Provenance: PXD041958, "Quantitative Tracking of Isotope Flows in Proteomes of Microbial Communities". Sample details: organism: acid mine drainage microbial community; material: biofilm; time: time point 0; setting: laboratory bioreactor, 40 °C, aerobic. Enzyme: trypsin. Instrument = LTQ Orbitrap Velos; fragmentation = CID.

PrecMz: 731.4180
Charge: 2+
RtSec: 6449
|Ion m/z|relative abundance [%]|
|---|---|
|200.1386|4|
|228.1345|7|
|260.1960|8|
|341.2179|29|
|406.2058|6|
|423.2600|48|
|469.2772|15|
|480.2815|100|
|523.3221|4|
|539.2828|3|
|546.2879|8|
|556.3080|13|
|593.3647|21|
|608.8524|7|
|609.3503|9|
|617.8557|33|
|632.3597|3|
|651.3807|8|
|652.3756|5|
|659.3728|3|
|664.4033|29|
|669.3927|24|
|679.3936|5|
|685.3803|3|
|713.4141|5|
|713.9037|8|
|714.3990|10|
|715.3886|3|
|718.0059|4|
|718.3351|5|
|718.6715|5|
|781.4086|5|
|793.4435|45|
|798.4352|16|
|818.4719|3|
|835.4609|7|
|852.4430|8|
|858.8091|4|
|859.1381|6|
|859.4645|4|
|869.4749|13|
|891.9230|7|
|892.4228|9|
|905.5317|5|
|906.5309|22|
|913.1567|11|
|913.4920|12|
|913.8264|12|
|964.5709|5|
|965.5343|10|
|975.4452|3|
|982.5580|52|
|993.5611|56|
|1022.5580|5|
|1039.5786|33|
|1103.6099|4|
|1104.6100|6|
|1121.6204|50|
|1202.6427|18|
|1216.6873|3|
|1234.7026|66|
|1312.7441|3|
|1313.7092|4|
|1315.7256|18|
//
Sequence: NILQSLEALGYLK
Match confidence: near certain
Mods: none | Precursor mass error: -1.7 ppm | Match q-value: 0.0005 | Measured neutral mass: 1460.821 Da
Peaks accounted for: 200.1386 a2, 228.1345 b2, 260.1960 y2, 341.2179 b3, 423.2600 y3, 469.2772 b4, 480.2815 y4, 539.2828 b5-NH3, 556.3080 b5, 593.3647 y5, 608.8524 y11-H2O^2, 609.3503 y11-H2O^2+i, 617.8557 y11^2, 651.3807 b6-H2O, 664.4033 y6, 669.3927 b6, 781.4086 b7-NH3, 793.4435 y7, 798.4352 b7, 852.4430 b8-NH3, 869.4749 b8, 906.5309 y8, 965.5343 b9-NH3, 982.5580 b9, 993.5611 y9, 1022.5580 b10-NH3, 1039.5786 b10, 1103.6099 y10-H2O, 1121.6204 y10, 1202.6427 b11, 1216.6873 y11-H2O, 1234.7026 y11, 1315.7256 b12